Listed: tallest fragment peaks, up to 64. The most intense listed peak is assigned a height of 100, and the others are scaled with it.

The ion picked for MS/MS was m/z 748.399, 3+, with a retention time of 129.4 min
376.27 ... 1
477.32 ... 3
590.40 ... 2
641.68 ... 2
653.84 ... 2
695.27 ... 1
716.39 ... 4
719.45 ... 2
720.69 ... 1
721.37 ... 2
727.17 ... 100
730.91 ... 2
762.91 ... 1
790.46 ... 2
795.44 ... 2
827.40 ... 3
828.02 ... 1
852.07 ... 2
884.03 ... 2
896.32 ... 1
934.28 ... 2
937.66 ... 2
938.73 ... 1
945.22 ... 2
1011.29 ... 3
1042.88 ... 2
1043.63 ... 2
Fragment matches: 477.32: y2 | 590.40: y3 | 727.17: b10++ | 827.40: b12++ | 884.03: b13++
Best match: [+229.1629]-M[+15.9949]SQRFPNAEFAEITK[+229.1629] - probable, 90%
Elemental formula: C94[13C]8H161N23[15N]2O29S
Calculated monoisotopic mass: 2242.1822 Da
Bond coverage: 3 of 14
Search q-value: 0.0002
From protein: Albumin (Alb, P02770)
Position in protein: 243-257
Precursor neutral mass: 2242.175 Da
Residues the ladder does not order: M1-F10, A11-E12, T14-K15

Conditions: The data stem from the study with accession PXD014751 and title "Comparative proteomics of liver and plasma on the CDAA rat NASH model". Origin (species): Rattus norvegicus. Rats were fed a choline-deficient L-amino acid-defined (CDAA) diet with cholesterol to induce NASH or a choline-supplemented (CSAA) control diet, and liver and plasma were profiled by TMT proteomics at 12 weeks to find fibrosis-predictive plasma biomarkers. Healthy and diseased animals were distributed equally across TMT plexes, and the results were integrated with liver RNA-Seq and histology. Experimental condition: strain: Han Wistar (RjHan:WI); time: 12 weeks on diet; diet: CDAA and CSAA animals mixed in one TMT plex. Peptides were generated by digestion with trypsin. Spectra were recorded on Orbitrap Fusion Lumos using CID fragmentation. Fragment masses are of low resolution, good to about 0.5 m/z.